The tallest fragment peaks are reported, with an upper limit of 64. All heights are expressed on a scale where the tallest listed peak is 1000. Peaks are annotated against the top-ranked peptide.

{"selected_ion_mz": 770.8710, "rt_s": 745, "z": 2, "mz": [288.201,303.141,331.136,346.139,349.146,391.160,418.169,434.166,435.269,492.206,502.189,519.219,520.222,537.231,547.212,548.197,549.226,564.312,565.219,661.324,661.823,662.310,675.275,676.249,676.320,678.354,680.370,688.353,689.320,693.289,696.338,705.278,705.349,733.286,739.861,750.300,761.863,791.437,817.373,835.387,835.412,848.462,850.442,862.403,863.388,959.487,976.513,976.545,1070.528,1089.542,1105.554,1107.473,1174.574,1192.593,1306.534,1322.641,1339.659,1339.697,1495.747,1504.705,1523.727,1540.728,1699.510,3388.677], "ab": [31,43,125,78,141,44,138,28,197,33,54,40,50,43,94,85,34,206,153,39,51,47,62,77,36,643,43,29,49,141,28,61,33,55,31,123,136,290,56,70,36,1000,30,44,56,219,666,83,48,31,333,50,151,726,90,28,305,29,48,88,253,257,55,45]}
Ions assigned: y7 (848.462), y10 (1192.593), y8 (976.513), y5 (678.354), y9 (1105.554), y11 (1339.659), y6 (791.437), parent (1540.728), y8-NH3 (959.487), y4 (564.312), y3 (435.269), b5 (565.219), y10-H2O (1174.574), b6 (693.289), b3 (349.146), b4-H2O (418.169), parent-H2O++ (761.863), b3-H2O (331.136), b7 (750.300), b5-H2O (547.212), b6-NH3 (676.249), a8 (835.387), b6-H2O (675.275), b8 (863.388), b7-NH3 (733.286), y11-NH3++ (661.823), int. NEF (391.160), a5 (537.231), y5-NH3 (661.324), y12-NH3++ (705.349), int. FSEQ (492.206), y2 (288.201), y11-NH3 (1322.641)
Sequence: (cam)-GSFSEQGINEFLR
ID confidence: leaning, 70%
Next best: none of these [doubtful, 30%]
Observed mass: 1539.727 Da

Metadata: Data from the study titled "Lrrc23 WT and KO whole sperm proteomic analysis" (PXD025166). The sample was taken from Mus musculus. Conditions of this sample: material: sperm; genotype: wild type; extract: urea lysate, trypsin digest. Proteins were cut into peptides with trypsin. Measured on timsTOF Pro.